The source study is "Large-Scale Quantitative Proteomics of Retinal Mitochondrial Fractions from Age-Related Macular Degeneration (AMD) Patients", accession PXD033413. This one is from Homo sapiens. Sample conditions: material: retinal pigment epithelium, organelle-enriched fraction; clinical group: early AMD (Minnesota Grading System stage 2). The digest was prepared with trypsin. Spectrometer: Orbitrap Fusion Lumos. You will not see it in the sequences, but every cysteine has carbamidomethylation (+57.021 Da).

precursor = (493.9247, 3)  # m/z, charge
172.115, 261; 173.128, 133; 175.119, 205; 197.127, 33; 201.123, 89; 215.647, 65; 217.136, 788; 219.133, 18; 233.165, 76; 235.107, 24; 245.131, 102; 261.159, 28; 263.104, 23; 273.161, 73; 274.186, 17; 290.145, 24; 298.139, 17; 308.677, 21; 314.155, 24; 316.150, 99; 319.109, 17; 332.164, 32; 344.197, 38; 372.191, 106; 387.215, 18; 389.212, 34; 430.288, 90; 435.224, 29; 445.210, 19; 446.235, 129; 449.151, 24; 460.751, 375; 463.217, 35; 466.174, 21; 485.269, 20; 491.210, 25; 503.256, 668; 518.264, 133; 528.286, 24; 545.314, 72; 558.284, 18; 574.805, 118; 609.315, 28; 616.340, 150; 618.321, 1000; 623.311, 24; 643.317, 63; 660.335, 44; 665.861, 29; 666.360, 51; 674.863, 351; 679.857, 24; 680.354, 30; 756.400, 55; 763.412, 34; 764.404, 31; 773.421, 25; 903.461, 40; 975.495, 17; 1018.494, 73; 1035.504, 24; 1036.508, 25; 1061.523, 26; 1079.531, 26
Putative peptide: MLSLDFLDDVRR (prob. 0.99)
Modified residues: none
Chemical formula: C64H106N18O20S
Mass error: -1.9 ppm
Backbone bonds with an ion: 10 of 11
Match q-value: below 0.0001
From protein: Signal peptidase complex catalytic subunit SEC11A (SEC11A, P67812)
Position in protein: 1-12
Stretches of unproven order: V10-R11
Peak annotations:
- internal LS-CO, 173.13
- y1, 175.12
- internal LS, 201.12
- y3++, 215.65
- a2, 217.14
- internal FL-CO, 233.17
- internal DF-CO, 235.11
- b2, 245.13
- internal FL, 261.16
- internal DF, 263.10
- y4++, 273.16
- internal SLD-H2O, 298.14
- b3-H2O, 314.16
- internal SLD, 316.15
- b3, 332.16
- y6++, 387.22
- y3, 430.29
- y7++, 460.75
- internal SLDF, 463.22
- internal DFLD, 491.21
- y8++, 518.26
- y4-NH3, 528.29
- y4, 545.31
- y9++, 574.81
- y10-H2O++, 609.32
- y10++, 618.32
- y5-NH3, 643.32
- y5, 660.34
- y11-H2O++, 665.86
- y11++, 674.86
- y6-NH3, 756.40
- y6, 773.42
- y7-NH3, 903.46
- y8-NH3, 1018.49